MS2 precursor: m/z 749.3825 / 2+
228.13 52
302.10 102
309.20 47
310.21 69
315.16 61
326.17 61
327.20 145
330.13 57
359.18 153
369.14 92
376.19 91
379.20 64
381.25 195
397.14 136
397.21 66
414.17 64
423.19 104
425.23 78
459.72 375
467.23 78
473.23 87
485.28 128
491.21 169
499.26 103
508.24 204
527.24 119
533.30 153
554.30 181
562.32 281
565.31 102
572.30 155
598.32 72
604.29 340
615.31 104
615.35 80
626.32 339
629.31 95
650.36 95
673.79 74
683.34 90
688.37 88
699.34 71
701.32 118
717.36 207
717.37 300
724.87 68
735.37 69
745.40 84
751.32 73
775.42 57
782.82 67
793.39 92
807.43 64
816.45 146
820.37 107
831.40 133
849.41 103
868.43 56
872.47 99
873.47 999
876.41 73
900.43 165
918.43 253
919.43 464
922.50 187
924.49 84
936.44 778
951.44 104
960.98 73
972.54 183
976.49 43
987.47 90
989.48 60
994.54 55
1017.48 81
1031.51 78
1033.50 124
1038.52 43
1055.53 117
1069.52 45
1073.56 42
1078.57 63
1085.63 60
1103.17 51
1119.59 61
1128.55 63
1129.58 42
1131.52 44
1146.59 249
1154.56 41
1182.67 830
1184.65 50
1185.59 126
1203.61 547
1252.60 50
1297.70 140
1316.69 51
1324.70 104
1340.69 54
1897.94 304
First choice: QVVSASYNSPIGLY
Probability: 99%
Modifications: none
Molecular formula: C68H104N16O22
Intensity explained: 29%
Bonds covered: 11 of 13
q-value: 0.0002
Measured neutral mass: 1496.750 Da
Peptide ends: one end was not made by the enzyme
Fragment annotation: 562.32: y(5) | 228.13: b(2) | 327.20: b(3) | 485.28: b(5) | 572.30: b(6) | 735.37: b(7) | 849.41: b(8) | 936.44: b(9) | 1033.50: b(10) | 1146.59: b(11) | 1203.61: b(12) | 1316.69: b(13) | 745.40: y(7)-H2O | 1154.56: y(11)-NH3 | 1252.60: y(12)-H2O | 309.20: b(3)-H2O | 397.21: b(4)-NH3 | 554.30: b(6)-H2O | 717.36: b(7)-H2O | 831.40: b(8)-H2O | 918.43: b(9)-H2O | 1128.55: b(11)-H2O | 1185.59: b(12)-H2O | 381.25: internal PIGL

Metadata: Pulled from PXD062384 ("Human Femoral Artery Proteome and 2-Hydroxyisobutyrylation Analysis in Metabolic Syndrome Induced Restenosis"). Species: Homo sapiens. Proteins were subjected to digestion with trypsin. Instrument: timsTOF Pro. Multiply charged fragments may be listed at their singly charged m/z, since the data were charge-deconvoluted.